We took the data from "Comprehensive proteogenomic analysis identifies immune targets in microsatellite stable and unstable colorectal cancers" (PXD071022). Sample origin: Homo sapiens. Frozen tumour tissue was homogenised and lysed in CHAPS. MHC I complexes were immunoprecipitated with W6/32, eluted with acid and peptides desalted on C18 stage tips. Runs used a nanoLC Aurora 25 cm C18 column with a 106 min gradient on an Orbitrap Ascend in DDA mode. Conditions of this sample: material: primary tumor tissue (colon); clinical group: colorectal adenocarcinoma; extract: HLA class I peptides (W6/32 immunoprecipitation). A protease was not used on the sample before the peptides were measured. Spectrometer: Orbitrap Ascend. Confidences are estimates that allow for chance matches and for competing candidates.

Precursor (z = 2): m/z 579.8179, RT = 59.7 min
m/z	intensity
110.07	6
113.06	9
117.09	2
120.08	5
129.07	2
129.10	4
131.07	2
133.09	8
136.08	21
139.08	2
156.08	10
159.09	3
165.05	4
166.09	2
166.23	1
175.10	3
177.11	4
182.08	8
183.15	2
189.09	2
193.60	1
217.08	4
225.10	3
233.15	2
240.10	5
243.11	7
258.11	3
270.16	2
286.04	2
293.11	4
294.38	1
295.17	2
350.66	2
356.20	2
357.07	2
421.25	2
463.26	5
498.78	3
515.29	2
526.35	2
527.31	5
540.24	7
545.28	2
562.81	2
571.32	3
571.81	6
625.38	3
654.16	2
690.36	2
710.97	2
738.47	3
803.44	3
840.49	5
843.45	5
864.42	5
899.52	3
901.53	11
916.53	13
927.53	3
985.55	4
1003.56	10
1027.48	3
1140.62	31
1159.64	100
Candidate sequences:
#1 EQYLRIISH	firm
Calculated mass: 1157.6193 Da | Error: +1.7 ppm | Intensity explained: 28% | Cleavages seen: 8 of 8 | Source protein: Protein moonraker (KIAA0753, Q2KHM9) | Position in protein: 907-915 | Order taken from the database: none
Peak annotations: 156.08 y1; 243.11 y2; 356.20 y3; 625.38 y5; 738.47 y6; 901.53 y7; 515.29 y8^2; 258.11 b2; 690.36 b5; 803.44 b6; 916.53 b7; 1003.56 b8; 225.10 y2-H2O; 240.10 b2-H2O; 985.55 b8-H2O; 110.07 immonium H; 136.08 immonium Y